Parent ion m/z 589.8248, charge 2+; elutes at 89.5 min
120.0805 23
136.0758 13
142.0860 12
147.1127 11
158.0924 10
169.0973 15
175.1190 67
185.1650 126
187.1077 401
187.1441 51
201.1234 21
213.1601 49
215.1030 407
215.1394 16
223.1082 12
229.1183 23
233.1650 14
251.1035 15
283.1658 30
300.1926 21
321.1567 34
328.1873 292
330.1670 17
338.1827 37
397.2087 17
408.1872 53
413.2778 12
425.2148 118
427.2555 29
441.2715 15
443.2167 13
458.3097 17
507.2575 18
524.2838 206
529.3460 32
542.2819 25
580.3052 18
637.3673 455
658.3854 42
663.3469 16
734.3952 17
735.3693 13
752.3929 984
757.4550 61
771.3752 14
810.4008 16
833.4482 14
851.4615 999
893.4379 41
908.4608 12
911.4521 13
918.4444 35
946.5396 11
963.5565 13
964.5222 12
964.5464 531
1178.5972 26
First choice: DVIVDIVSYR
Reliability: 75%
Measured neutral mass: 1177.635 Da
Interpreted peaks: 851.4615 (y7), 752.3929 (y6), 964.5464 (y8), 637.3673 (y5), 215.1030 (b2), 187.1077 (a2), 328.1873 (b3), 524.2838 (y4), 185.1650 (int. VI-CO), 425.2148 (y3), 175.1190 (y1), 408.1872 (y3-NH3), 213.1601 (int. VI), 338.1827 (y2), 321.1567 (y2-NH3), 427.2555 (b4), 542.2819 (b5), 229.1183 (int. DI), 201.1234 (int. DI-CO), 300.1926 (a3), 507.2575 (y4-NH3), 441.2715 (int. IVDI), 251.1035 (int. SY), 833.4482 (y7-H2O), 735.3693 (y6-NH3), 136.0758 (immonium Y), 223.1082 (int. SY-CO), 946.5396 (y8-H2O), 158.0924 (y1-NH3)

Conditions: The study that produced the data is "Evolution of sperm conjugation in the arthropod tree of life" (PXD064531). Proteins were proteolysed with trypsin. The peptides were measured on Orbitrap Fusion Lumos.